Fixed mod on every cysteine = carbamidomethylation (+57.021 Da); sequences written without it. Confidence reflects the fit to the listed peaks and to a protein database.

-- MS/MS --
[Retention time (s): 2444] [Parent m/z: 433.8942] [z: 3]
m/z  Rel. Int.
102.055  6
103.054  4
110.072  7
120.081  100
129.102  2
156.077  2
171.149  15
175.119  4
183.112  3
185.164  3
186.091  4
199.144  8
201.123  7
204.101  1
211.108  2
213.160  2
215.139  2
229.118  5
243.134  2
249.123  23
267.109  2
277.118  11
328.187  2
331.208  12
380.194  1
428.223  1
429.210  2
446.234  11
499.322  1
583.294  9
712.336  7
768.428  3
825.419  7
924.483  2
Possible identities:
* FEVVLEHN[+0.9840]GVR, probability 99%
Calculated mass: 1298.6619 Da; Cleavages seen: 8 of 10; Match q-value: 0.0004; Protein: UDP-N-acetylmuramoylalanine--D-glutamate ligase (murD, Q8X9Y9); Position in protein: 304-314; Species: Escherichia coli; Observed mass: 1298.661 Da; Stretches of unproven order: F1-E2, G9-V10
Peak identities: 120.08 = imm. F | 249.12 = a2 | 171.15 = int(VV-28) | 331.21 = y3 | 446.23 = y4 | 277.12 = b2 | 583.29 = y5 | 199.14 = int(VV) | 201.12 = int(EV-28) | 825.42 = y7 | 712.34 = y6 | 110.07 = imm. H | 102.06 = imm. E | 229.12 = int(EV) | 175.12 = y1 | 185.16 = int(VL-28) | 243.13 = int(LE) | 213.16 = int(VL) | 267.11 = int(EH) | 328.19 = int(EVV) | 429.21 = y4-17 | 215.14 = int(LE-28) | 211.11 = int(EV-18) | 924.48 = y8 | 380.19 = int(LEH) | 428.22 = y4-18

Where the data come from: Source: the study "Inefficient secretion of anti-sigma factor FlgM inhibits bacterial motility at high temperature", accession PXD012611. organism=Escherichia coli. The study compares the proteome and transcriptome of Escherichia coli grown at 37°C and at febrile 42°C to explain why motility drops at high temperature. Proteomes were measured by data-independent acquisition, with a project-specific spectral library built from a pooled peptide sample split into high-pH fractions. Sample conditions: run type: fraction series; material: cells; pool: peptides of all growth temperatures (37°C and 42°C); extract: high pH reversed-phase peptide fraction. Proteolysis was carried out with trypsin. Instrument: Q Exactive.